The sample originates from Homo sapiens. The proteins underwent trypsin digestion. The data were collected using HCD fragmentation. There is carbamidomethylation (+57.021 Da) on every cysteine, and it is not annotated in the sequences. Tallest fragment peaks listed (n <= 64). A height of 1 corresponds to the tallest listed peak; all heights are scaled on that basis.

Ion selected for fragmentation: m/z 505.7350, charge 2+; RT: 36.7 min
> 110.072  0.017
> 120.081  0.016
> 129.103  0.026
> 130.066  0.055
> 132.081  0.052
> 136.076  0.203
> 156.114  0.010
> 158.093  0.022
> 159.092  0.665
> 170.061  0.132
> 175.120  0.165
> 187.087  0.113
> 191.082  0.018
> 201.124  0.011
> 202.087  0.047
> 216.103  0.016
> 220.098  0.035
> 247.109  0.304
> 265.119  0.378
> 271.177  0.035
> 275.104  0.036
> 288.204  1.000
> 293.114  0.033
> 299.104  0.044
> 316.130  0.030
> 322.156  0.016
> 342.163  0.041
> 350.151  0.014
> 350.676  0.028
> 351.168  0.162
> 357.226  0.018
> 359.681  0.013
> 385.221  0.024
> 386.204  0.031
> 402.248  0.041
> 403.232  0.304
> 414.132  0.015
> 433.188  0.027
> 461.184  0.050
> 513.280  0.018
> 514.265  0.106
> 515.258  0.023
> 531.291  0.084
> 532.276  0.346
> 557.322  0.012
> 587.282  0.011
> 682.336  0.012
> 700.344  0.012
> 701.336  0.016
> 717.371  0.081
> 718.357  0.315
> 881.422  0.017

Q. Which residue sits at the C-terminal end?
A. Arginine, i.e. R.

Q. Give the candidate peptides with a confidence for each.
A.
* EYWEN(+0.98)LR (0.99)

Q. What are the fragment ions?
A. 175.120 y(1) +R | 288.204 y(2) +L | 403.232 y(3) +N(+0.98) | 532.276 y(4) +E | 718.357 y(5) +W | 359.681 y(5)^2+ | 881.422 y(6) +Y | 293.114 b(2) +EY | 158.093 y(1)-NH3 | 271.177 y(2)-NH3 | 385.221 y(3)-H2O | 386.204 y(3)-NH3 | 514.265 y(4)-H2O | 700.344 y(5)-H2O | 350.676 y(5)-H2O^2+ | 351.168 y(5)-NH3^2+ | 275.104 b(2)-H2O | 461.184 b(3)-H2O | 265.119 a(2) | 316.130 int. WE | 322.156 int. YW-CO | 350.151 int. YW | 136.076 imm. Y | 159.092 imm. W